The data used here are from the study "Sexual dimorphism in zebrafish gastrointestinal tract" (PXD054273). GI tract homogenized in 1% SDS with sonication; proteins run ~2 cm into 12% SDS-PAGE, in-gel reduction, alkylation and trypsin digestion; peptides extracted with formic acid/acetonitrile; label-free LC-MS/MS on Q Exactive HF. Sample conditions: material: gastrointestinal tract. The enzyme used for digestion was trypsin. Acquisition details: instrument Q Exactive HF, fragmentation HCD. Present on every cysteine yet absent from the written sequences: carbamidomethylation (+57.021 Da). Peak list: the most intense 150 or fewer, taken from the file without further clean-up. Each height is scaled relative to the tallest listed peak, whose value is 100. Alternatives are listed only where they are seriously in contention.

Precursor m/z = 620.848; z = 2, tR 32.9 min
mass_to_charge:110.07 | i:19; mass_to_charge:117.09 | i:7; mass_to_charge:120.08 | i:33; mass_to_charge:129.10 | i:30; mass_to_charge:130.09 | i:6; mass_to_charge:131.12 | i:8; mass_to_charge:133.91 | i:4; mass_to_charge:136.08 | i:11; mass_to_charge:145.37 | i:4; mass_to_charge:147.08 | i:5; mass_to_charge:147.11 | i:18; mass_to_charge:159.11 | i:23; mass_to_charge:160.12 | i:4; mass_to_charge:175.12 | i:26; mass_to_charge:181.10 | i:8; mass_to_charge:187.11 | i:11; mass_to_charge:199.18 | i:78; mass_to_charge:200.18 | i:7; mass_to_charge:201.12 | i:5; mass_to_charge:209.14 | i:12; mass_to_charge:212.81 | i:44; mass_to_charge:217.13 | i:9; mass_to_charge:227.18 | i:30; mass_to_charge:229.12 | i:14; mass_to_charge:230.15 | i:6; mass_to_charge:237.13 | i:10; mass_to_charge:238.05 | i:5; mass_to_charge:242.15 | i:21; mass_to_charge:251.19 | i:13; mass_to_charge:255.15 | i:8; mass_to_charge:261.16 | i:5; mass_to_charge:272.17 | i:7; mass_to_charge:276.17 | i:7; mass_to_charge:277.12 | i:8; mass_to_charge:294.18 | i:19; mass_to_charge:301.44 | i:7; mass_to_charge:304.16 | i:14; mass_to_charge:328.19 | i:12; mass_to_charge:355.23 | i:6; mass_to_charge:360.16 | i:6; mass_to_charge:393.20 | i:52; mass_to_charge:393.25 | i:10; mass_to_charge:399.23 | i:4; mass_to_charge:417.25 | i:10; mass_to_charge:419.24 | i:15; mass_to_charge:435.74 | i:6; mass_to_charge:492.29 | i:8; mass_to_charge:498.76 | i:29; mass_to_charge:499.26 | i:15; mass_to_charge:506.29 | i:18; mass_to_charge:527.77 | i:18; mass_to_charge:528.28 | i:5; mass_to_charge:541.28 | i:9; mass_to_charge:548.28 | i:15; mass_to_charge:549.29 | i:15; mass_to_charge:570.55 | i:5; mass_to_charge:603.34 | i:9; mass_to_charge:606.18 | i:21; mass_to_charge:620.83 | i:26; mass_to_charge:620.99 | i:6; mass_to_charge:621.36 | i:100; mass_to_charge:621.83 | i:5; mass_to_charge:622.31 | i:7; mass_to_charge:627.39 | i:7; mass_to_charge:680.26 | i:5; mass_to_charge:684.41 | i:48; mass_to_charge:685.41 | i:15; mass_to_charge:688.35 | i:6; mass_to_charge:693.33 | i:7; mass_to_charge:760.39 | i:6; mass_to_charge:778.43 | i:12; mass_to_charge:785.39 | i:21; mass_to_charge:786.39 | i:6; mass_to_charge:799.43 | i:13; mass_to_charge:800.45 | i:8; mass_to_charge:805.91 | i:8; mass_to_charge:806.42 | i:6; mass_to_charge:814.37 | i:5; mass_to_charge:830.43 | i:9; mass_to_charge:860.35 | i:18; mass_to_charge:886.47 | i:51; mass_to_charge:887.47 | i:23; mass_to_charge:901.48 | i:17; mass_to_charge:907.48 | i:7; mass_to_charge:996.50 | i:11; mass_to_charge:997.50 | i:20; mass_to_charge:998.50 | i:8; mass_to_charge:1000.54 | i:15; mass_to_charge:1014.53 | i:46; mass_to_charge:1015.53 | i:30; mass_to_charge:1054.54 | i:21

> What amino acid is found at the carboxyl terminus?
R, that is, arginine.

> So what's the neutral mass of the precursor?
The m/z less the proton mass (1.00728), all multiplied by 2, is 1239.681 Da.

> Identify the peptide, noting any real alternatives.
{"IIQSDGPLIER": "99%"}

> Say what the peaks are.
199.18 -> a_2, 886.47 -> y_8, 684.41 -> y_6, 1014.53 -> y_9, 1015.53 -> y_9 M+1, 227.18 -> b_2, 498.76 -> y_9-H2O++, 175.12 -> y_1, 887.47 -> y_8 M+1, 997.50 -> y_9-NH3, 499.26 -> y_9-H2O++ M+1, 685.41 -> y_6 M+1, 304.16 -> y_2, 799.43 -> y_7, 417.25 -> y_3, 998.50 -> y_9-NH3 M+1, 627.39 -> y_5, 200.18 -> a_2 M+1, 355.23 -> b_3, 399.23 -> y_3-H2O

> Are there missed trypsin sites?
The peptide contains none.

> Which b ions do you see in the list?
b2 and b3.

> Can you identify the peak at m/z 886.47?
The m/z 886.47 peak is y_8, meaning the last 8 residues (SDGPLIER), charge 1+.

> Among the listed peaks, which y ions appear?
y1, y2, y3, y5, y6, y7, y8 and y9.